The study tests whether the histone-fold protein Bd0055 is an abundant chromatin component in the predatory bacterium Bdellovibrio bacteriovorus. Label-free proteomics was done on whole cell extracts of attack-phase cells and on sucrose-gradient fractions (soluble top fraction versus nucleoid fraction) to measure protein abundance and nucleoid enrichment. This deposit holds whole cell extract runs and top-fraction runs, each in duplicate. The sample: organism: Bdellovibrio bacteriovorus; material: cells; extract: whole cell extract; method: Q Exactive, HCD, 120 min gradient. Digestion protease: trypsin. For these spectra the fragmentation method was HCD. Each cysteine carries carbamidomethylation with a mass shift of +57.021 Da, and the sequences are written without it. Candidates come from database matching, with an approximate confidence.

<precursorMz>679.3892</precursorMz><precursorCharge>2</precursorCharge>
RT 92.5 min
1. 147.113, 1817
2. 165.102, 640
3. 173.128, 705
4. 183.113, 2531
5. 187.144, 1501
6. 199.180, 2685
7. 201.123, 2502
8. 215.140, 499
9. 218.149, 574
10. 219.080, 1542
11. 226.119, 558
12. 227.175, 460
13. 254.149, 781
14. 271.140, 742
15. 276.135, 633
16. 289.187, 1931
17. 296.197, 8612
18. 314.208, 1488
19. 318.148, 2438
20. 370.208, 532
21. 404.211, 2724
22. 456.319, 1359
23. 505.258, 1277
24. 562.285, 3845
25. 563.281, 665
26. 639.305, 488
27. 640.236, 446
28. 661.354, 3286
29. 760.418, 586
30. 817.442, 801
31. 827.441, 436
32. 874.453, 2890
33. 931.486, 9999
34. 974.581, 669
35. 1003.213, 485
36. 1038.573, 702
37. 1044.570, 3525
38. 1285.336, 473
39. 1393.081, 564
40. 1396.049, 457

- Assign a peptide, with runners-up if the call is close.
  VTIIGGGVVGTN(deam)AAK - high

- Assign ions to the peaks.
  147.113 [y1], 173.128 [a2], 183.113 [b2-H2O], 187.144 [int(TI-CO)], 199.180 [int(II-CO)], 201.123 [b2], 215.140 [int(TI)], 218.149 [y2], 227.175 [int(II)], 271.140 [int(GGGV)], 289.187 [y3], 296.197 [b3-H2O], 314.208 [b3], 404.211 [y4], 505.258 [y5], 562.285 [y6], 661.354 [y7], 760.418 [y8], 817.442 [y9], 874.453 [y10], 931.486 [y11], 1044.570 [y12]

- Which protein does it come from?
  Alanine dehydrogenase (B9G79_06870, A0A1Z3N754, Bdellovibrio bacteriovorus), residues 171 to 185 (other genes whose proteins hold it: 2).